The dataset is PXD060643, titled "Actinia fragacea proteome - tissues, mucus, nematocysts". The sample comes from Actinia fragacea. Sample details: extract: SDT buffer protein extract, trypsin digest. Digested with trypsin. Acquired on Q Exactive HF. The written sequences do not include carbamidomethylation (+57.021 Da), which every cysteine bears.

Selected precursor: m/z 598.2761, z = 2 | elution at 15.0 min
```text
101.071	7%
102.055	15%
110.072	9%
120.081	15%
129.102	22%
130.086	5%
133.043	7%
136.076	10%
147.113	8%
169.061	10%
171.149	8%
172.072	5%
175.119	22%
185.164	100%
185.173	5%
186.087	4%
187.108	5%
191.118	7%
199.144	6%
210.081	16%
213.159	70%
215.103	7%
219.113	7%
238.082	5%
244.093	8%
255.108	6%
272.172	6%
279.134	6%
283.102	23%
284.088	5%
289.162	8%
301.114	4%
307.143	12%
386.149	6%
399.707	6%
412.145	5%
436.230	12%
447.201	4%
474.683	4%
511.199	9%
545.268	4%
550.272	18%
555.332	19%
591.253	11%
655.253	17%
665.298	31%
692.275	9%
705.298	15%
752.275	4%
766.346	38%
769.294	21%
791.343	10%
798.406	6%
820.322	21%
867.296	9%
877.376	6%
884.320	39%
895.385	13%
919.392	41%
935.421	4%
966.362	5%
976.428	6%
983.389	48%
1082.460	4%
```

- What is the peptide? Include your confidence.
  #1 LVVDNGSGM[Oxidation]CK (confident, 99%)

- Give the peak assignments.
  185.164 -> a2 | 213.159 -> b2 | 983.389 -> y9 | 919.392 -> y9-CH4SO | 884.320 -> y8 | 129.102 -> y1-H2O | 769.294 -> y7 | 820.322 -> y8-CH4SO | 655.253 -> y6 | 705.298 -> y7-CH4SO | 307.143 -> y2 | 591.253 -> y6-CH4SO | 511.199 -> y4 | 867.296 -> y8-NH3 | 147.113 -> y1 | 133.043 -> imm(C(cam)) | 130.086 -> y1-NH3 | 966.362 -> y9-NH3 | 752.275 -> y7-NH3 | 1082.460 -> y10 | 447.201 -> y4-CH4SO

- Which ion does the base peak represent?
  The ion a2 gives the peak at m/z 185.164; it corresponds to the first 2 residues (LV), charge 1+, minus CO.

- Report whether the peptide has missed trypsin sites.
  None present.

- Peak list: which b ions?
  b2.